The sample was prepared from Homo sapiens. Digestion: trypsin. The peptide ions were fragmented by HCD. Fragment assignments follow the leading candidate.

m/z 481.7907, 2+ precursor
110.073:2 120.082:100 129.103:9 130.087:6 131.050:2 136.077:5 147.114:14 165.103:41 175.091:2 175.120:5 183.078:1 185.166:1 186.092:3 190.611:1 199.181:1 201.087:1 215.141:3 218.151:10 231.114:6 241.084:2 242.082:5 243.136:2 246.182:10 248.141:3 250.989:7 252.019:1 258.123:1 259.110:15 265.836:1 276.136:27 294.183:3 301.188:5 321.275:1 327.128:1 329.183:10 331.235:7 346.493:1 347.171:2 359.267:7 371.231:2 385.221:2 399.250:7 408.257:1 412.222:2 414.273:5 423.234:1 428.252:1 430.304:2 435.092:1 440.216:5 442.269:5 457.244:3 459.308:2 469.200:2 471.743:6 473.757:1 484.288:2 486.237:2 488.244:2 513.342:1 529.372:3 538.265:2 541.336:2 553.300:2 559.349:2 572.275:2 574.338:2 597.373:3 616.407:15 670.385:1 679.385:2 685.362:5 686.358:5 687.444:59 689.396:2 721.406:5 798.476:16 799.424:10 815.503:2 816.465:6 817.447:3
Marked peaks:
147.114	y(1)
218.151	y(2)
331.235	y(3)
430.304	y(4)
559.349	y(5)
687.444	y(6)
815.503	y(7)
408.257	y(7)^2+
276.136	b(2)
816.465	b(7)
129.103	y(1)-H2O
130.087	y(1)-NH3
541.336	y(5)-H2O
798.476	y(7)-NH3
399.250	y(7)-H2O^2+
258.123	b(2)-H2O
259.110	b(2)-NH3
248.141	a(2)
120.082	Imm-F
Candidates, best first:
* FQKEVLAK - 99%
Mods: none
Calculated monoisotopic mass: 961.5597 Da
Error: +7.5 ppm
Bond coverage: 7 of 7
Species: Homo sapiens
Neutral mass: 961.567 Da
Stretches of unproven order: none
Probable second peptide in the scan: FQASGLIVK [z=2] - y(2) 246.182, b(3) 347.171, y(3) 359.267, y(5) 529.372, y(6) 616.407